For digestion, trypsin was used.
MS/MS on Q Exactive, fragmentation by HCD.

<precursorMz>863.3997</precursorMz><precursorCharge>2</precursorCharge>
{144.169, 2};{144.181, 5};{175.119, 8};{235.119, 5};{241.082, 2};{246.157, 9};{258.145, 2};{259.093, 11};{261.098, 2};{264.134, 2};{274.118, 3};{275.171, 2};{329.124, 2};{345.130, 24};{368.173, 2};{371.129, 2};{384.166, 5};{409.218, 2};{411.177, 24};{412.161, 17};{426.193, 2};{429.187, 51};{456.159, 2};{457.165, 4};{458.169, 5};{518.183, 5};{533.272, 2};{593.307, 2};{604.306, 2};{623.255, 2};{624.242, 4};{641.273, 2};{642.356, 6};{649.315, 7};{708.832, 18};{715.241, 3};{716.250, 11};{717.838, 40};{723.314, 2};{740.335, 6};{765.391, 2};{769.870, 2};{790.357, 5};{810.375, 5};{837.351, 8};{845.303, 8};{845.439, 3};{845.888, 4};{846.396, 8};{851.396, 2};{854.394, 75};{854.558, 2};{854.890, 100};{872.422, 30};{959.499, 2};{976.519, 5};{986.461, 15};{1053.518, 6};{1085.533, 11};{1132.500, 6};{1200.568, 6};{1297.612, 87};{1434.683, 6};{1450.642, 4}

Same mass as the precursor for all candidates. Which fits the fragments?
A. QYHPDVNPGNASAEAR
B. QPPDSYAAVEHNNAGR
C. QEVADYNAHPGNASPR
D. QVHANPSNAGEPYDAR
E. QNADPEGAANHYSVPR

QYHPDVNPGNASAEAR, labeled A. For the b and y ions, the match counts are 16 for A, 1 for B, 1 for C, 2 for D and 5 for E.

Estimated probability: 0.99
Assignments: 175.119 -> y1 | 235.119 -> internal-HP | 246.157 -> y2 | 264.134 -> a2 | 274.118 -> b2-H2O | 411.177 -> b3-H2O | 412.161 -> b3-NH3 | 429.187 -> b3 | 533.272 -> y5 | 604.306 -> y6 | 623.255 -> b5-H2O | 624.242 -> b5-NH3 | 641.273 -> b5 | 649.315 -> y13++ | 708.832 -> y14-H2O++ | 717.838 -> y14++ | 723.314 -> b6-NH3 | 740.335 -> b6 | 790.357 -> y15-H2O++ | 837.351 -> b7-NH3 | 854.394 -> b7 | 854.890 -> precursor-NH3++ | 872.422 -> y9 | 986.461 -> y10 | 1085.533 -> y11 | 1200.568 -> y12 | 1297.612 -> y13 | 1434.683 -> y14